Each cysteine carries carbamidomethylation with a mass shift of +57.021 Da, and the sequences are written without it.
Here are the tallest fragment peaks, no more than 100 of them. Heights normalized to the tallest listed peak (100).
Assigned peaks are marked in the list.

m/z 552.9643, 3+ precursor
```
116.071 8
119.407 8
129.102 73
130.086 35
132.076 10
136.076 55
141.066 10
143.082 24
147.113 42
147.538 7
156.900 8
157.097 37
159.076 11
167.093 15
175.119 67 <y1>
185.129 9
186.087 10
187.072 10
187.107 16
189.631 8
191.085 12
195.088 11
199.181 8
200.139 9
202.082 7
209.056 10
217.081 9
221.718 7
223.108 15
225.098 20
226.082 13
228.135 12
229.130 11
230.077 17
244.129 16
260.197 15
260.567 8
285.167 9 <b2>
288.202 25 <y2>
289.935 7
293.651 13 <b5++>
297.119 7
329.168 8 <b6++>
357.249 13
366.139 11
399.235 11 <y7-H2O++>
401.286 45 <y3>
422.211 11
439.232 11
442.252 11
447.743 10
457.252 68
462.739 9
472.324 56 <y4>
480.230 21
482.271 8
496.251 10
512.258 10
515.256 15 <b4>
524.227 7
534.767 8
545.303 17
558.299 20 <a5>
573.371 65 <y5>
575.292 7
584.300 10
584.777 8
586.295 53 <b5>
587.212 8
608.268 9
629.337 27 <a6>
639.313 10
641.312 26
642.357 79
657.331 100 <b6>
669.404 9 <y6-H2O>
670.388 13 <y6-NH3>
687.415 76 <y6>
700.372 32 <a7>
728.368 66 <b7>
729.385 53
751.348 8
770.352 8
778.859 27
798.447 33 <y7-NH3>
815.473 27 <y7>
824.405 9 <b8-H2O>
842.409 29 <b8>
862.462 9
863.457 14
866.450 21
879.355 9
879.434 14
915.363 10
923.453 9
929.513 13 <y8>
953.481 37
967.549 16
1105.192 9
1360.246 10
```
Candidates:
* QRETAAANQNTALIR	99%
Modified residues: none
Calculated mass: 1655.8703 Da
Mass error: +0.4 ppm
Explained intensity: 40%
Backbone bonds with an ion: 12 of 14
Protein: 2-oxoadipate dehydrogenase complex component E1 (DHTKD1, A0A671UZF0)
Residues: 828-842
Neutral mass: 1655.871 Da
Probable co-eluting peptide: VGSMDNVSHSPGGGNIK/3 at m/z 552.60, with y1 147.11, b2 157.10, b3 244.13, y2 260.20, y6 545.30, y7 642.36, y8 729.39, y9 866.45, y10 953.48

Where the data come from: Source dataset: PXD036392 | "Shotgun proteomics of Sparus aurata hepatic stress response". The material is from Sparus aurata. Liver proteins extracted in urea/thiourea/CHAPS, cleaned up, SP3 digestion with Trypsin/LysC; 500 ng peptides on nanoLC (50 cm C18 EASY-Spray) coupled to Q Exactive, positive-mode DDA top-10 HCD, label-free. Conditions of this sample: material: liver; trial: overcrowding; time: 54 days. enzyme=trypsin. Measured on Q Exactive.